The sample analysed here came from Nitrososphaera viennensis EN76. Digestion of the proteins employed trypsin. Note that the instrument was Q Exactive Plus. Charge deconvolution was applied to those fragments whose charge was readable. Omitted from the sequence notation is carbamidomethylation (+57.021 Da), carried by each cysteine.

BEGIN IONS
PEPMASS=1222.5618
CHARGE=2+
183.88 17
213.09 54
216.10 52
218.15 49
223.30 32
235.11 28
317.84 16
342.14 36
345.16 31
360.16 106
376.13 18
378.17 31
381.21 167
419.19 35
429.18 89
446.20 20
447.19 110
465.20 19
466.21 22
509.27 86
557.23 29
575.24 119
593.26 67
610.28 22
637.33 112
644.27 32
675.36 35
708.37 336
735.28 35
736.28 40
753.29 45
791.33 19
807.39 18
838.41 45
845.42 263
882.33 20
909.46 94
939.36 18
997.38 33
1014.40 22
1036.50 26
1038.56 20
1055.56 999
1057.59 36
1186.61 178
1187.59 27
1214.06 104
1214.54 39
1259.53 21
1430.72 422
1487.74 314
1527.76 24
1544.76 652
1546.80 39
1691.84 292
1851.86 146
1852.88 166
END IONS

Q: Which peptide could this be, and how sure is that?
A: ETFSQCFGGPFMPLHAQQYAK
Posterior probability: 99%

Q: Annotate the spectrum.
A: [(1055.56, "y9"), (1544.76, "y14"), (1430.72, "y12"), (708.37, "y6"), (1487.74, "y13"), (1691.84, "y15"), (845.42, "y7"), (1186.61, "y10"), (381.21, "y3"), (1851.86, "y16"), (575.24, "b5-H2O"), (637.33, "y5"), (447.19, "b4-H2O"), (360.16, "b3-H2O"), (1214.06, "prec-NH3 2+"), (509.27, "y4"), (593.26, "b5"), (213.09, "b2-H2O"), (216.10, "internal-SQ"), (218.15, "y2"), (753.29, "b6"), (735.28, "b6-H2O"), (997.38, "b9-NH3"), (378.17, "b3"), (235.11, "internal-FS"), (1527.76, "y14-NH3"), (1014.40, "b9"), (882.33, "b7-H2O"), (465.20, "b4"), (939.36, "b8-H2O"), (376.13, "internal-SQC")]

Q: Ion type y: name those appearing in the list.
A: y2, y3, y4, y5, y6, y7, y9, y10, y12, y13, y14, y15 and y16.

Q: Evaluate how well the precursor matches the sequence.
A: Theoretical m/z 1222.5617; mass error +0.1 ppm.